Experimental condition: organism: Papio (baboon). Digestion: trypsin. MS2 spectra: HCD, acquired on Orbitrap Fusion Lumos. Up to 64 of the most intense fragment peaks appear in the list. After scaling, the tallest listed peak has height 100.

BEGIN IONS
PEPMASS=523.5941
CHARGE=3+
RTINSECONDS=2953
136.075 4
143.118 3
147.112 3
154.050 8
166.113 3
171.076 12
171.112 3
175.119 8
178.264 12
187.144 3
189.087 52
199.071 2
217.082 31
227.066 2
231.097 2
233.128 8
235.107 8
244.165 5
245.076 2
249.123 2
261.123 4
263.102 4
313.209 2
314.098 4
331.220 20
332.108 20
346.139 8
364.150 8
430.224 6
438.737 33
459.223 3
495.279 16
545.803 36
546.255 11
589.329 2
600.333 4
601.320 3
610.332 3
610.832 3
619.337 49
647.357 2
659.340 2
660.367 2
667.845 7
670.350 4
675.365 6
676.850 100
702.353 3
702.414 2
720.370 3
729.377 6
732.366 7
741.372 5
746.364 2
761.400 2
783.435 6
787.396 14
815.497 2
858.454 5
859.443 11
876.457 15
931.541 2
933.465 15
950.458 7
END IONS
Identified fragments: 175.12: y1, 331.22: y2, 166.11: y2^2, 438.74: y7^2, 495.28: y8^2, 545.80: y9^2, 619.34: y10^2, 676.85: y11^2, 741.37: y12^2, 217.08: b2, 332.11: b3, 313.21: y2-H2O, 761.40: y6-H2O, 858.45: y7-H2O, 859.44: y7-NH3, 430.22: y7-NH3^2, 610.33: y10-H2O^2, 667.85: y11-H2O^2, 732.37: y12-H2O^2, 199.07: b2-H2O, 314.10: b3-H2O, 189.09: a2, 227.07: internal ED-H2O, 235.11: internal AY, 245.08: internal ED, 249.12: internal FT, 263.10: internal DF, 346.14: internal DFT-H2O, 364.15: internal DFT, 546.26: internal PAYVD, 702.35: internal PAYVDR, 136.08: imm. Y, 610.83: y10-H2O^2+i
Call: SEDFTLPAYVDRR (0.99)
Modifications: none | Formula: C69H105N19O23 | Precursor mass error: -1.7 ppm | Backbone bonds with an ion: 8 of 12 | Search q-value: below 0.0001 | Measured neutral mass: 1567.760 Da